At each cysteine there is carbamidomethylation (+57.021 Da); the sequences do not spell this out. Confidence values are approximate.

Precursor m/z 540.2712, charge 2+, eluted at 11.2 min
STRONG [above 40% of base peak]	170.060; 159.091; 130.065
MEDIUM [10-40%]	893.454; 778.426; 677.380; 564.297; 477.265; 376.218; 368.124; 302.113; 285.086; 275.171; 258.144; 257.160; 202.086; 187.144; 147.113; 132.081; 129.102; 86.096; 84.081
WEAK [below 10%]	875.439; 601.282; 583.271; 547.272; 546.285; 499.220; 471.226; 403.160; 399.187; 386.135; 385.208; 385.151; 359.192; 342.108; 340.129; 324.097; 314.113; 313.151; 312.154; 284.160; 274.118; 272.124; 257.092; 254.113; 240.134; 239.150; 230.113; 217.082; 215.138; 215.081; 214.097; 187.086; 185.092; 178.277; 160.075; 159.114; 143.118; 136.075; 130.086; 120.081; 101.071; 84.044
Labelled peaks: y1+ (147.11); y2+ (275.17); y3+ (376.22); y4+ (477.27); y5+ (564.30); y6+ (677.38); y7+ (778.43); y8+ (893.45); b2+ (302.11); b3+ (403.16); y1-H2O+ (129.10); y1-NH3+ (130.09); y2-H2O+ (257.16); y2-NH3+ (258.14); y3-NH3+ (359.19); y5-H2O+ (546.29); y5-NH3+ (547.27); y8-H2O+ (875.44); b3-H2O+ (385.15); a2+ (274.12); internal TL-CO (187.14); internal TL (215.14); internal DT (217.08); internal TQ (230.11); imm Q-NH3 (84.04); imm K-NH3 (84.08); imm L/I (86.10); imm Q (101.07); imm W (159.09)
Top hit: WDTLSTTQK
Conf.: 0.99
Lower-ranked matches: none in contention
Modifications: none
Molecular formula: C47H74N12O17
Calculated mass: 1078.5295 Da
Error: -1.5 ppm
Backbone bonds with an ion: 8 of 8
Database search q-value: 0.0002
Cleavage: one end was not made by the enzyme
Order taken from the database: none

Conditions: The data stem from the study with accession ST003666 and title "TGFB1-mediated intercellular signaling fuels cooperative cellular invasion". The sample derives from Homo sapiens. Sample conditions: material: conditioned medium; strain: follower subpopulation. Proteolytic enzyme: trypsin. Instrument used: Thermo Orbitrap Fusion Lumos Tribrid. Fragmentation used: HCD.